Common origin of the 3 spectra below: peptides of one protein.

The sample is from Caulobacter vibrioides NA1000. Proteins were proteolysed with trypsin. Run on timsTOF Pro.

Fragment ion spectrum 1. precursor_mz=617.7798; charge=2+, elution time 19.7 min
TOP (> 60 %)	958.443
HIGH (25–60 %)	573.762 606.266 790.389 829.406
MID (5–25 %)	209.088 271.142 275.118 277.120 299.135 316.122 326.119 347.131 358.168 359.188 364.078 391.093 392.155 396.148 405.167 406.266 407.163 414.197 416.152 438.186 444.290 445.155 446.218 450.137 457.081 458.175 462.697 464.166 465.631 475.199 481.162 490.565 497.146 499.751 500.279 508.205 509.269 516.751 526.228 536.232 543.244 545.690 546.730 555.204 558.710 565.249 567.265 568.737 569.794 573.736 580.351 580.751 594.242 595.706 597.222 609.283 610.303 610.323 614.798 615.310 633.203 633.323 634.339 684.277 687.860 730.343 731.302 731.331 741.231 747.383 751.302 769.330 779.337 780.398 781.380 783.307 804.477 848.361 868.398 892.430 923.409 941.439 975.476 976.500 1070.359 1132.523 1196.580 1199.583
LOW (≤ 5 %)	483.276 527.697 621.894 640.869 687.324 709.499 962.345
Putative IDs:
- FEEVDDNKPAA (0.99)
Ion assignments:
277.120	b2
500.279	y5
615.310	y6
730.343	y7
829.406	y8
941.439	y9-NH3
958.443	y9

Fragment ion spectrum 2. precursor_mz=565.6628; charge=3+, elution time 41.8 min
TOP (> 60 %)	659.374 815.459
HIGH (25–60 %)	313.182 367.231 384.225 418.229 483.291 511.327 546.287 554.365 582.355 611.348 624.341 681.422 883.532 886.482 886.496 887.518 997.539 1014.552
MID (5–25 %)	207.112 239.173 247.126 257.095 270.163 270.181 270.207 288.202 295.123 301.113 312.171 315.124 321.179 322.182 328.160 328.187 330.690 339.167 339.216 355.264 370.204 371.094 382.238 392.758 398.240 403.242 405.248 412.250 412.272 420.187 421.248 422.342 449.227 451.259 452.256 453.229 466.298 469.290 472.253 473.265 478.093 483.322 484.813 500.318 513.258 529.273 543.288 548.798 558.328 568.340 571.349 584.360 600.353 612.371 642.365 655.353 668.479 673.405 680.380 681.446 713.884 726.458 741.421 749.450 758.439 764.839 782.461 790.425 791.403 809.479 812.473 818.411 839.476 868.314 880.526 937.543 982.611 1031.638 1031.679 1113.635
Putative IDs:
- VVALGAAVQAGVLQGDVK (0.99)
Ion assignments:
270.181	b3
301.113	QGD internal
321.179	y6-H2O 2+
398.240	GVLQ internal
418.229	y4
511.327	b6
546.287	y5
548.798	y11-NH3 2+
554.365	a7
582.355	b7
659.374	y6
681.422	b8
741.421	y7-NH3
758.439	y7
809.479	b9
815.459	y8
880.526	b10
886.496	y9
937.543	b11
997.539	y10-NH3
1014.552	y10
1113.635	y11

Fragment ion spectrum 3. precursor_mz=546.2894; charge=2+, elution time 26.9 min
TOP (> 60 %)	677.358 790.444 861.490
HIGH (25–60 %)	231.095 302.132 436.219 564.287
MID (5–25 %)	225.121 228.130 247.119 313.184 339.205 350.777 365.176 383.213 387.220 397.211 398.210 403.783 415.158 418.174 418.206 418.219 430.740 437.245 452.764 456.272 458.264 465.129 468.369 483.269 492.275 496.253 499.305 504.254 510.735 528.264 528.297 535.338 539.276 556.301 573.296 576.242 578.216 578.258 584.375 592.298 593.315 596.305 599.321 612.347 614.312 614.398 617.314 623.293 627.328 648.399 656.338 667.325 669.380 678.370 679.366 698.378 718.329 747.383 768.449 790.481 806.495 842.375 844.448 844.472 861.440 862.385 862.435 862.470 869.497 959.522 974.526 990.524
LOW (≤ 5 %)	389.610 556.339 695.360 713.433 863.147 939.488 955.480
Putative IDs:
- TQ[Deamidated]ALIQASMK (0.99)
Ion assignments:
231.095	b2
302.132	b3
313.184	IQA internal
365.176	y3
387.220	y7-NH3 2+
397.211	b4-H2O
418.174	QASM internal
418.206	y4-H2O
436.219	y4
528.297	b5
564.287	y5
677.358	y6
790.444	y7
844.448	y8-NH3
861.490	y8
990.524	y9

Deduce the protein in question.
Chaperone protein DnaK (dnaK, P20442).

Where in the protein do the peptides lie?
VVALGAAVQAGVLQGDVK (365-382), TQALIQASMK (583-592), FEEVDDNKPAA (621-631).

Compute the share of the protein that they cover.
The peptides cover 39 of the 631 residues, i.e. 6%.